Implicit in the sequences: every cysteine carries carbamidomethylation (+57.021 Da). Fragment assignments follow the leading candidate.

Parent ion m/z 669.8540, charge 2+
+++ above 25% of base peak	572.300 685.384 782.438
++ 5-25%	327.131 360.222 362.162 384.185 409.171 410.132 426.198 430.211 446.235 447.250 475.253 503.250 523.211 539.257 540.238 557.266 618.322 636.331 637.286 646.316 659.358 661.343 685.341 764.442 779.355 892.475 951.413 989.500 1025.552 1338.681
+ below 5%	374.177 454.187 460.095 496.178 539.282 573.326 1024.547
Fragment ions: 360.222: y3; 475.253: y4; 572.300: y5; 685.384: y6; 782.438: y7; 1024.547: y9; 557.266: b5; 892.475: y8-H2O; 539.257: b5-H2O; 540.238: b5-NH3; 637.286: b6-NH3; 661.343: prec-NH3++; 327.131: int. PDN; 426.198: int. PDNV; 636.331: int. PLPDNV
Possible sequences:
1. LSNNQPLPDNVK, probability 99%
Modified residues: none
Bond coverage: 6 of 11
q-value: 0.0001
Measured neutral mass: 1337.693 Da
Residues the ladder does not order: L1-N3, N4-Q5, N10-K12

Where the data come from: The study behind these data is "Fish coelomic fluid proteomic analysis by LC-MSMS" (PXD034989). The digesting enzyme was trypsin. The experiment used timsTOF Pro as its mass spectrometer.